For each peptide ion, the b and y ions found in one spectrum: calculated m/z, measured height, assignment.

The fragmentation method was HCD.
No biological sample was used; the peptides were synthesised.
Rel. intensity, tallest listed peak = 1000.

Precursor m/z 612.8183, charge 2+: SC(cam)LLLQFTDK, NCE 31
147.113 [416] "y1+"
248.070 [1000] "b2+"
262.140 [164] "y2+"
361.154 [746] "b3+"
363.187 [237] "y3+"
474.238 [180] "b4+"
489.287 [113] "y8++"
510.256 [344] "y4+"
569.302 [39] "y9++"
587.322 [27] "b5+"
638.314 [325] "y5+"
751.398 [704] "y6+"
862.449 [26] "b7+"
864.483 [641] "y7+"
963.497 [11] "b8+"
977.567 [734] "y8+"
1137.597 [8] "y9+"

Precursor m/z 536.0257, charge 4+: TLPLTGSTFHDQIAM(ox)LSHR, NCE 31
156.593 [13] "y2++"
175.119 [443] "y1+"
200.109 [55] "y3++"
215.139 [701] "b2+"
244.127 [30] "y6+++"
256.651 [75] "y4++"
312.178 [331] "y2+"
330.168 [87] "y5++"
365.687 [93] "y6++"
399.210 [477] "y3+"
408.536 [14] "y10+++"
425.276 [9] "b4+"
486.258 [78] "y8++"
512.294 [386] "y4+"
520.253 [67] "y13+++"
539.260 [110] "y14+++"
543.772 [152] "y9++"
572.942 [452] "y15+++"
585.793 [95] "b11++"
610.637 [24] "y16+++"
612.301 [175] "y10++"
642.988 [267] "y17+++"
659.329 [342] "y5+"
685.835 [77] "y11++"
730.366 [341] "y6+"
779.875 [16] "y13++"
808.386 [344] "y14++"
815.401 [35] "b15++"
843.451 [155] "y7+"
858.910 [1000] "y15++"
915.452 [209] "y16++"
915.459 [209] "b17++"
971.509 [90] "y8+"
1086.536 [124] "y9+"
1223.595 [13] "y10+"
1370.663 [3] "y11+"

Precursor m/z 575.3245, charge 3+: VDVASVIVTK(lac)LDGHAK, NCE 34
147.113 [288] "y1+"
215.103 [589] "b2+"
218.150 [89] "y2+"
314.171 [88] "b3+"
355.209 [55] "y3+"
385.208 [46] "b4+"
412.230 [313] "y4+"
471.256 [66] "y8++"
472.240 [80] "b5+"
520.790 [49] "y9++"
527.257 [273] "y5+"
577.332 [92] "y10++"
640.341 [342] "y6+"
670.383 [68] "y12++"
705.901 [61] "y13++"
840.457 [335] "y7+"
941.505 [1000] "y8+"
1040.573 [884] "y9+"
1153.658 [520] "y10+"
1252.726 [81] "y11+"
1339.758 [128] "y12+"
1410.795 [50] "y13+"

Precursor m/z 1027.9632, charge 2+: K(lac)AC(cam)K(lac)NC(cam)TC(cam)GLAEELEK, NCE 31
147.113 [594] "y1+"
272.160 [1000] "b2+"
276.155 [376] "y2+"
389.239 [666] "y3+"
518.282 [652] "y4+"
647.325 [599] "y5+"
655.292 [17] "y11++"
704.805 [38] "b11++"
712.313 [81] "y12++"
718.362 [971] "y6+"
831.446 [116] "y7+"
888.467 [845] "y8+"
906.381 [103] "b6+"
1224.481 [16] "b9+"
1309.576 [21] "y11+"
1423.619 [821] "y12+"
1537.644 [55] "b12+"

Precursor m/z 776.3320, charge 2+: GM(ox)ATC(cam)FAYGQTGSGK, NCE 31
147.113 [95] "y1+"
204.134 [173] "y2+"
205.064 [971] "b2+"
276.101 [459] "b3+"
291.166 [146] "y3+"
348.188 [351] "y4+"
377.149 [201] "b4+"
399.193 [13] "y8++"
449.235 [559] "y5+"
508.246 [10] "y10++"
577.294 [133] "y6+"
634.315 [1000] "y7+"
638.785 [6] "y12++"
747.821 [6] "y14++"
797.379 [711] "y8+"
868.416 [648] "y9+"
975.370 [17] "b9+"
1015.484 [529] "y10+"

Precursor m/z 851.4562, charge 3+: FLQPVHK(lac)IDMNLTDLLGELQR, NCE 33
175.119 [167] "y1+"
261.160 [145] "b2+"
303.178 [65] "y2+"
389.218 [92] "b3+"
416.262 [165] "y3+"
545.304 [118] "y4+"
575.816 [91] "b9++"
602.326 [1000] "y5+"
641.337 [26] "b10++"
698.358 [82] "b11++"
715.410 [526] "y6+"
722.398 [52] "b6+"
754.900 [65] "b12++"
805.424 [30] "b13++"
828.494 [310] "y7+"
922.515 [79] "b7+"
943.521 [394] "y8+"
1035.599 [106] "b8+"
1044.568 [541] "y9+"
1082.575 [29] "y18++"
1150.625 [165] "b9+"
1157.652 [77] "y10+"
1271.695 [49] "y11+"
1281.666 [99] "b10+"
1395.709 [94] "b11+"
1517.763 [33] "y13+"
1630.847 [25] "y14+"
1724.868 [25] "b14+"

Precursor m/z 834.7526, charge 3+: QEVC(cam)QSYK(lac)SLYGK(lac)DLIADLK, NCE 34
147.113 [339] "y1+"
258.108 [170] "b2+"
260.197 [503] "y2+"
357.177 [163] "b3+"
375.224 [249] "y3+"
446.261 [571] "y4+"
559.345 [313] "y5+"
604.332 [43] "y10++"
672.429 [253] "y6+"
787.456 [360] "y7+"
987.572 [164] "y8+"
1044.594 [1000] "y9+"
1207.657 [736] "y10+"
1320.741 [118] "y11+"
1407.773 [223] "y12+"

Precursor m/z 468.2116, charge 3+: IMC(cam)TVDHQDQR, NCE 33
175.119 [163] "y1+"
245.132 [73] "b2+"
303.178 [1000] "y2+"
399.678 [102] "y6++"
418.204 [135] "y3+"
449.212 [89] "y7++"
499.736 [62] "y8++"
546.263 [285] "y4+"
579.751 [379] "y9++"
645.272 [125] "y10++"
683.322 [460] "y5+"
798.349 [400] "y6+"
897.417 [248] "y7+"
998.465 [196] "y8+"

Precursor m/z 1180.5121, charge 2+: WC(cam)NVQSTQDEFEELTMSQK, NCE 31
147.113 [105] "y1+"
275.171 [93] "y2+"
347.117 [1000] "b2+"
362.203 [507] "y3+"
461.160 [720] "b3+"
493.244 [357] "y4+"
560.229 [532] "b4+"
594.292 [524] "y5+"
688.287 [150] "b5+"
707.376 [307] "y6+"
775.319 [50] "b6+"
793.356 [18] "y13++"
836.418 [207] "y7+"
876.367 [23] "b7+"
900.901 [2] "y15++"
950.436 [1] "y16++"
965.461 [205] "y8+"
1004.425 [21] "b8+"
1112.529 [214] "y9+"
1119.452 [30] "b9+"
1241.572 [124] "y10+"
1248.495 [24] "b10+"
1356.599 [229] "y11+"
1395.563 [9] "b11+"
1484.657 [111] "y12+"
1524.606 [2] "b12+"
1585.705 [151] "y13+"
1653.649 [9] "b13+"
1672.737 [335] "y14+"
1766.733 [31] "b14+"
1800.796 [162] "y15+"
1899.864 [53] "y16+"

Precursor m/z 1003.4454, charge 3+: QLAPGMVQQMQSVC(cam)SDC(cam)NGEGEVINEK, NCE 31
147.113 [184] "y1+"
242.150 [539] "b2+"
276.155 [214] "y2+"
313.187 [730] "b3+"
390.198 [1000] "y3+"
410.240 [20] "b4+"
459.232 [2] "y8++"
467.261 [12] "b5+"
487.743 [8] "y9++"
503.282 [524] "y4+"
598.302 [142] "b6+"
602.351 [412] "y5+"
624.780 [35] "y11++"
697.370 [337] "b7+"
725.809 [4] "y13++"
731.393 [102] "y6+"
788.415 [391] "y7+"
805.825 [104] "y14++"
825.429 [141] "b8+"
855.359 [30] "y15++"
898.875 [10] "y16++"
917.457 [117] "y8+"
953.487 [115] "b9+"
962.904 [7] "y17++"
974.479 [320] "y9+"
1028.424 [30] "y18++"
1084.528 [128] "b10+"
1088.522 [147] "y10+"
1156.483 [5] "y20++"
1206.017 [13] "y21++"
1212.586 [73] "b11+"
1248.552 [132] "y11+"
1299.618 [27] "b12+"
1348.575 [117] "y24++"
1363.579 [93] "y12+"
1398.687 [89] "b13+"
1450.611 [188] "y13+"
1558.717 [19] "b14+"
1610.642 [236] "y14+"
1645.750 [2] "b15+"
1709.711 [49] "y15+"
1796.743 [19] "y16+"

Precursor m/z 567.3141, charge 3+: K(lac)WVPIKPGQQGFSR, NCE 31
175.119 [61] "y1+"
262.151 [19] "y2+"
387.203 [469] "b2+"
409.219 [21] "y3+"
438.720 [143] "y8++"
466.241 [46] "y4+"
486.271 [183] "b3+"
502.767 [375] "y9++"
559.309 [44] "y10++"
583.324 [11] "b4+"
594.299 [40] "y5+"
607.836 [587] "y11++"
646.362 [2] "b11++"
657.370 [333] "y12++"
696.408 [7] "b5+"
722.358 [17] "y6+"
750.410 [40] "y13++"
779.379 [73] "y7+"
876.432 [1000] "y8+"
1004.527 [120] "y9+"
1117.611 [35] "y10+"
1214.664 [42] "y11+"

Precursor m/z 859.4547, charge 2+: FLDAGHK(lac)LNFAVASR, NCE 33
175.119 [193] "y1+"
261.160 [135] "b2+"
262.151 [94] "y2+"
333.188 [285] "y3+"
376.187 [259] "b3+"
432.257 [137] "y4+"
447.224 [23] "b4+"
503.294 [266] "y5+"
504.245 [18] "b5+"
534.777 [10] "b9++"
539.306 [10] "y9++"
607.836 [439] "y10++"
636.346 [144] "y11++"
641.304 [254] "b6+"
643.830 [9] "b11++"
650.362 [186] "y6+"
671.865 [219] "y12++"
693.364 [18] "b12++"
729.378 [259] "y13++"
764.405 [566] "y7+"
785.920 [123] "y14++"
841.420 [259] "b7+"
877.489 [1000] "y8+"
954.504 [105] "b8+"
1068.547 [70] "b9+"
1077.605 [929] "y9+"
1214.664 [231] "y10+"
1271.686 [400] "y11+"
1286.653 [75] "b11+"
1342.723 [142] "y12+"
1385.721 [40] "b12+"
1456.758 [16] "b13+"
1457.750 [242] "y13+"